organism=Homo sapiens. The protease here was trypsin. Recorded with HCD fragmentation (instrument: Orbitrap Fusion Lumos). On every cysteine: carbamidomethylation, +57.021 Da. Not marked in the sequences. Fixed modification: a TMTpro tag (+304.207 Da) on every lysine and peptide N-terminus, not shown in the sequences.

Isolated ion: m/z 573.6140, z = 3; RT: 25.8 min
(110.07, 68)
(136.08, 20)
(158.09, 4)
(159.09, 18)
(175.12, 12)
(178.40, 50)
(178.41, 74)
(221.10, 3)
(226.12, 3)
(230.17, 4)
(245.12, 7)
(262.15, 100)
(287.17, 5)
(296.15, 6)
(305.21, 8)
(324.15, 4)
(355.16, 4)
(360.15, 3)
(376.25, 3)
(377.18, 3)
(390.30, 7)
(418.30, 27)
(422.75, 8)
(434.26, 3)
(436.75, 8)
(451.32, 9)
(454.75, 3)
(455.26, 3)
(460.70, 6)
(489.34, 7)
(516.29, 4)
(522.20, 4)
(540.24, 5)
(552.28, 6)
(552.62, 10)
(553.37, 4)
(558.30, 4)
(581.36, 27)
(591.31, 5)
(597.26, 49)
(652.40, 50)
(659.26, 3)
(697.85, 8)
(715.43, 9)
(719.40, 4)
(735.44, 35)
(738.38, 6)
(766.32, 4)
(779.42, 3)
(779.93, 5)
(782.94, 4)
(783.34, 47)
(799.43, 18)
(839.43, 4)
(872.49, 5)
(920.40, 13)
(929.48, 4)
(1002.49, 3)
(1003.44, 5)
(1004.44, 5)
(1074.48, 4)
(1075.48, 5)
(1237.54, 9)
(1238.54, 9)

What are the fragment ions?
* 175.12 = y1 +R
* 262.15 = y2 +S
* 377.18 = y3 +D
* 540.24 = y4 +Y
* 597.26 = y5 +G
* 783.34 = y6 +W
* 920.40 = y7 +H
* 460.70 = y7++
* 418.30 = b1 +I
* 581.36 = b2 +Y
* 652.40 = b3 +A
* 799.43 = b4 +M[+15.9949]
* 158.09 = y1-NH3
* 245.12 = y2-NH3
* 360.15 = y3-NH3
* 766.32 = y6-NH3
* 1003.44 = y8-CH4SO
* 1074.48 = y9-CH4SO
* 1237.54 = y10-CH4SO
* 735.44 = b4-CH4SO
* 872.49 = b5-CH4SO
* 390.30 = a1
* 553.37 = a2
* 552.28 = precursor-CH4SO+++
* 296.15 = HW-CO internal
* 324.15 = HW internal
* 522.20 = WGYD internal
* 110.07 = immonium H
* 136.08 = immonium Y
* 159.09 = immonium W
* 305.21 = cleaved tag
* 552.62 = precursor-CH4SO+++ 13C
* 1004.44 = y8-CH4SO 13C
* 1075.48 = y9-CH4SO 13C
* 1238.54 = y10-CH4SO 13C

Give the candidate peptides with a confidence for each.
IYAM[+15.9949]HWGYDSR - 0.99

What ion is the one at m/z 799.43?
m/z 799.43: b4, the first 4 residues (IYAM), charge 1+.

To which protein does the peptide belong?
Guanine nucleotide-binding protein subunit beta-4 (GNB4, Q9HAV0), residues 58 to 68.

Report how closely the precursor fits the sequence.
Compared with the calculated m/z (573.6142), the error amounts to -0.3 ppm.

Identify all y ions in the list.
y1, y2, y3, y4, y5, y6 and y7.